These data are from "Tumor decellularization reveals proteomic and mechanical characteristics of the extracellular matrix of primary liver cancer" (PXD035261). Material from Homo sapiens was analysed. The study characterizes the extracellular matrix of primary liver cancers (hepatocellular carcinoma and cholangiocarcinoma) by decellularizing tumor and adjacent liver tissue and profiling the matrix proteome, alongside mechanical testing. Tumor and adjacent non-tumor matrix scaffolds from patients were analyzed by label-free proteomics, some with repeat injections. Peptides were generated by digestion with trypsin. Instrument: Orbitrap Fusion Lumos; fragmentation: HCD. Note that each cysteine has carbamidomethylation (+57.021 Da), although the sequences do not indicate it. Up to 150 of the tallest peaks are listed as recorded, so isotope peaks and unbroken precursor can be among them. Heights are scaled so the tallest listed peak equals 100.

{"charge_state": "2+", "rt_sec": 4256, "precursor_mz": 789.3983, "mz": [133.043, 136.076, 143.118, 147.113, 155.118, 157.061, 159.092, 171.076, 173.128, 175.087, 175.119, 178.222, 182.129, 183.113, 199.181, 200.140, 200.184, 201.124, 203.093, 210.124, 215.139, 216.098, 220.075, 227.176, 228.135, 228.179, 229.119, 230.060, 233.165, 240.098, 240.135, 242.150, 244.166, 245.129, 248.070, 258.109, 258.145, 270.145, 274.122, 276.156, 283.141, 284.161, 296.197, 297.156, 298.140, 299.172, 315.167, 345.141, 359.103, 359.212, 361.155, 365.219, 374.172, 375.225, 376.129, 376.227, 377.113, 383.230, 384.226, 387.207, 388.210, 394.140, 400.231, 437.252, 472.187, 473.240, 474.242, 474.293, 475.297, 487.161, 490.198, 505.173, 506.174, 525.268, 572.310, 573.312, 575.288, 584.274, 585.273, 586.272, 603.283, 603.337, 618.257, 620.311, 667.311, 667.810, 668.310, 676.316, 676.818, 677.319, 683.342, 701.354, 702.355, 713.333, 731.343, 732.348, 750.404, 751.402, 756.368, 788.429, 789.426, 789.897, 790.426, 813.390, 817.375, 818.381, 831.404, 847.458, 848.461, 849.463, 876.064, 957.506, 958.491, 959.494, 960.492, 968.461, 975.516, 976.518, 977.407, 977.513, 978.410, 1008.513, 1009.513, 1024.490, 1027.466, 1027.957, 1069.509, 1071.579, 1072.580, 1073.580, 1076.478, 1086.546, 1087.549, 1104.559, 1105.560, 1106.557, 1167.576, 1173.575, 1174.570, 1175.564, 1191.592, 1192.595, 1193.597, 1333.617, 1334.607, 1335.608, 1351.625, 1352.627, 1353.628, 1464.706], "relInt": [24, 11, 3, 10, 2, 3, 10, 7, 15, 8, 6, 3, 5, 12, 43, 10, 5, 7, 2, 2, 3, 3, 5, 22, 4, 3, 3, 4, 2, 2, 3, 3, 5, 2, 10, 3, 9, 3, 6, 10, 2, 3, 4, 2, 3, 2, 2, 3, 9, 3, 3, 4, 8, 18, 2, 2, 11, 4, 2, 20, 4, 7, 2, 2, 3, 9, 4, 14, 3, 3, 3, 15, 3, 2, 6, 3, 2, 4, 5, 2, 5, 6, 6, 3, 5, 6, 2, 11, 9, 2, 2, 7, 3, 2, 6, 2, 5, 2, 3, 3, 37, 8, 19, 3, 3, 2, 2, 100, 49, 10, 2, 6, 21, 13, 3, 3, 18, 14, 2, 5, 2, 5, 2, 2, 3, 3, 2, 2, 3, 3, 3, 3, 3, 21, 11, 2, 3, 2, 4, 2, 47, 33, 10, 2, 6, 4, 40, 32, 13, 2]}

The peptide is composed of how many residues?
The peptide has 13 residues.

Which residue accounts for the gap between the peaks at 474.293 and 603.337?
A gap of 129.044 fits glutamate (E), residue mass 129.043.

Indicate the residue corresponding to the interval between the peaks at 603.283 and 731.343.
The two peaks differ by 128.060; this matches glutamine (Q), residue mass 128.059.

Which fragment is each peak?
847.458 → y7
848.461 → y7 M+1
1191.592 → y10
199.181 → a2
1351.625 → y11
1192.595 → y10 M+1
1352.627 → y11 M+1
133.043 → Imm-C(cam)
227.176 → b2
1104.559 → y9
958.491 → y8-NH3
387.207 → b3
975.516 → y8
375.225 → y3
505.173 → internal-CSQ[Deamidated]Q
474.293 → y4
976.518 → y8 M+1
959.494 → y8-NH3 M+1
1353.628 → y11 M+2
377.113 → internal-CSQ[Deamidated]
1105.560 → y9 M+1
676.316 → y11²⁺
248.070 → internal-CS
849.463 → y7 M+2
276.156 → y2
147.113 → y1
1193.597 → y10 M+2
473.240 → internal-PFEV
359.103 → internal-CSQ[Deamidated]-H2O
258.145 → y2-H2O
676.818 → y11²⁺ M+1
374.172 → internal-PFE
201.124 → internal-EV-CO
701.354 → internal-PFEVVE
572.310 → internal-PFEVV
957.506 → y8-H2O
731.343 → b6
603.337 → y5
1334.607 → y11-NH3
667.810 → y11-H2O²⁺ M+1
274.122 → internal-LC
200.184 → a2 M+1
220.075 → internal-CS-CO
603.283 → b5
585.273 → b5-H2O
750.404 → y6
667.311 → y11-H2O²⁺
474.242 → internal-PFEV M+1
230.060 → internal-CS-H2O
1335.608 → y11-NH3 M+1
388.210 → b3 M+1
1174.570 → y10-NH3
475.297 → y4 M+1
490.198 → internal-LCSQ[Deamidated]
258.109 → internal-Q[Deamidated]Q
229.119 → internal-EV
1086.546 → y9-H2O
345.141 → internal-SQ[Deamidated]Q
960.492 → y8-NH3 M+2
361.155 → internal-LCS
228.179 → b2 M+1
359.212 → a3
506.174 → internal-CSQ[Deamidated]Q M+1
702.355 → internal-PFEVVE M+1
1087.549 → y9-H2O M+1
573.312 → internal-PFEVV M+1
668.310 → y11-H2O²⁺ M+2
1106.557 → y9 M+2
1173.575 → y10-H2O
1175.564 → y10-NH3 M+1
1333.617 → y11-H2O
677.319 → y11²⁺ M+2
586.272 → b5-H2O M+1
376.227 → y3 M+1
575.288 → a5
751.402 → y6 M+1
1464.706 → y12
732.348 → b6 M+1
245.129 → internal-PF
713.333 → b6-H2O

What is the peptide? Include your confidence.
LLCSQ[Deamidated]QPFEVVEK
Reliability: very strong, 99%
Also possible: -